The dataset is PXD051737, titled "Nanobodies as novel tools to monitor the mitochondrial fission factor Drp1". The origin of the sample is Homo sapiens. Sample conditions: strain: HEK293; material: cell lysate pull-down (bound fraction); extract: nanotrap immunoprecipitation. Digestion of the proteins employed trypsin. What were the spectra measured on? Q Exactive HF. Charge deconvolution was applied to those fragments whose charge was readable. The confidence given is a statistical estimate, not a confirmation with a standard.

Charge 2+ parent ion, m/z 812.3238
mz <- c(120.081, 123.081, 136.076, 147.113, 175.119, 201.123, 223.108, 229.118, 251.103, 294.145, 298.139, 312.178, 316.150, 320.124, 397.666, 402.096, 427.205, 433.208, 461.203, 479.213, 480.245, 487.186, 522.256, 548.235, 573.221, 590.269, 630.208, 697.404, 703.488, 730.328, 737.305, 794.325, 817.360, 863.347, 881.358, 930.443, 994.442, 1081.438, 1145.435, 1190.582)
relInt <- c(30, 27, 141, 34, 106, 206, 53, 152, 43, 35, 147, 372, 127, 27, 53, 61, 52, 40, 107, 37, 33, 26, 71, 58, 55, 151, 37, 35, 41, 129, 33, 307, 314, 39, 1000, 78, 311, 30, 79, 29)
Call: DLSYC(+47.98)LSGM(+15.99)YDHR
Estimated probability: 90%
Modifications: trioxidation on C5 and oxidation on M9
Calculated mass: 1622.6341 Da
Error: -0.7 ppm
Share of listed intensity explained: 90%
Cleavages seen: 11 of 12
From protein: Heterogeneous nuclear ribonucleoprotein F (HNRNPF, P52597)
Organism: Homo sapiens
Interpreted peaks:
- 175.119: y1
- 312.178: y2
- 427.205: y3
- 590.269: y4
- 737.305: y5
- 794.325: y6
- 397.666: y6^2
- 881.358: y7
- 994.442: y8
- 1145.435: y9
- 573.221: y9^2
- 229.118: b2
- 316.150: b3
- 479.213: b4
- 630.208: b5
- 730.328: y6-CH4SO
- 817.360: y7-CH4SO
- 863.347: y7-H2O
- 930.443: y8-CH4SO
- 1081.438: y9-CH4SO
- 298.139: b3-H2O
- 461.203: b4-H2O
- 201.123: a2
- 223.108: int(SY-CO)
- 251.103: int(SY)
- 402.096: int(SYC(+47.98))
- 136.076: immonium Y